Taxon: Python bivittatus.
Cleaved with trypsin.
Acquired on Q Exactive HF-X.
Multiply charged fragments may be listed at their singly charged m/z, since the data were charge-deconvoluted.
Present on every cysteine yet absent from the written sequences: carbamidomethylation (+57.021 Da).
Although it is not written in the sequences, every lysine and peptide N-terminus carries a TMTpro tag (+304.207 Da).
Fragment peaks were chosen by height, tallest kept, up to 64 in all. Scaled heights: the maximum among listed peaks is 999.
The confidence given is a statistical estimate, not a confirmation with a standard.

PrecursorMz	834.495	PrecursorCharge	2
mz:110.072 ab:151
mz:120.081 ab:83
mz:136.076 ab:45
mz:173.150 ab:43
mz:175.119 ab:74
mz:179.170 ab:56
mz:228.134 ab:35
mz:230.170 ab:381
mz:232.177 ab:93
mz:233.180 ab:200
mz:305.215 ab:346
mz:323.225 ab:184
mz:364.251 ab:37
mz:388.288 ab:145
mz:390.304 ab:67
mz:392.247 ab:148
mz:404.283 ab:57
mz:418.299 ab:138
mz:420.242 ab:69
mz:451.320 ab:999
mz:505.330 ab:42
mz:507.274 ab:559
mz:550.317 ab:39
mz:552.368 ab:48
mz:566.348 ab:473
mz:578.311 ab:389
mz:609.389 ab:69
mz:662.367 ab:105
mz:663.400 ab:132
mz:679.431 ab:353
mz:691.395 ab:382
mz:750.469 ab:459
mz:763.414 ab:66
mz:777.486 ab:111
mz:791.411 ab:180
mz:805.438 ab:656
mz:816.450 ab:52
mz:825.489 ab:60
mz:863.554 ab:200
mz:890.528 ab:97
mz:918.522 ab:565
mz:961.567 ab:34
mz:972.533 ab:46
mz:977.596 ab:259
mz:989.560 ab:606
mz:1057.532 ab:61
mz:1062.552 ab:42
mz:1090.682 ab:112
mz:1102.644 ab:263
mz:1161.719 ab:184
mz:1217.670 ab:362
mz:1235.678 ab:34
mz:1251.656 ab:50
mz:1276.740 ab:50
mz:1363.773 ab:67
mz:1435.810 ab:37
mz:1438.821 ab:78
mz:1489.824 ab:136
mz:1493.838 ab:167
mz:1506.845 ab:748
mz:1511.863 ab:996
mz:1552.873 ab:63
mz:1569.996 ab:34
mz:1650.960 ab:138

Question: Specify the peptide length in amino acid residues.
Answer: Peptide length = 10 residues.

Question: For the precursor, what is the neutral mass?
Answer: The value is 1666.975 Da, the product of (m/z − 1.00728) and 2.

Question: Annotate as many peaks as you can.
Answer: y1 +K 451.32; y2 +D 566.35; y3 +I 679.43; y4 +A 750.47; y5 +L 863.55; y6 +N 977.60; y7 +L 1090.68; y8 +A 1161.72; y9 +D 1276.74; b1 +S 392.25; b2 +D 507.27; b3 +A 578.31; b4 +L 691.40; b5 +N 805.44; b6 +L 918.52; b7 +A 989.56; b8 +I 1102.64; b9 +D 1217.67; b7-NH3 972.53; a1 364.25; a3 550.32; a4 663.40; a6 890.53; a7 961.57; p-H2O^2 825.49; int LN 228.13; cleaved tag 305.22

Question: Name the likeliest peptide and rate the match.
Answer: SDALNLAIDK
Match confidence: confident, 99%